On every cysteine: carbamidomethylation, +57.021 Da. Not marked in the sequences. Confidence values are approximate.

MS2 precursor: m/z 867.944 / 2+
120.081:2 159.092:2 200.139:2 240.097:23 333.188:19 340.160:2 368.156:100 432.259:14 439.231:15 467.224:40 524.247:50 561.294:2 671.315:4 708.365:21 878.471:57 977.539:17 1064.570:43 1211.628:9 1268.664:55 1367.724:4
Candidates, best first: {"[Gln->pyro-Glu]-QQQVGFSVGIFEVGTR": "99%"}
Source protein: Glutamate / aspartate ABC transporter-periplasmic binding protein (gltI, Q88NY2); Protein positions: 118-133; Order not fixed by the main ion series: Q1-Q2, G9-I10, G14-R16
Matched peaks:
ion	m/z
b3	368.156
y8	878.471
y12	1268.664
b5	524.247
y10	1064.570
b4	467.224
b2	240.097
y6	708.365
y3	333.188
y9	977.539
a4	439.231
y4	432.259
y11	1211.628
y13	1367.724
b6	671.315
y5	561.294
imm. F	120.081
a3	340.160

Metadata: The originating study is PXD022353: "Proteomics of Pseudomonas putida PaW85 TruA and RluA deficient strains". Material from Pseudomonas putida KT2440 was analysed. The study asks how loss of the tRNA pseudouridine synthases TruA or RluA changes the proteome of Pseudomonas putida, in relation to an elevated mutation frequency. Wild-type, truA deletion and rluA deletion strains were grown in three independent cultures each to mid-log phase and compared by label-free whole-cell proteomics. Sample details: strain: PaW85 (KT2440 isogenic); material: whole cells; genotype: truA deletion; medium: M9 glucose + casamino acids; time: mid-log phase. Proteolytic enzyme: trypsin. The instrument in this experiment was LTQ Orbitrap XL.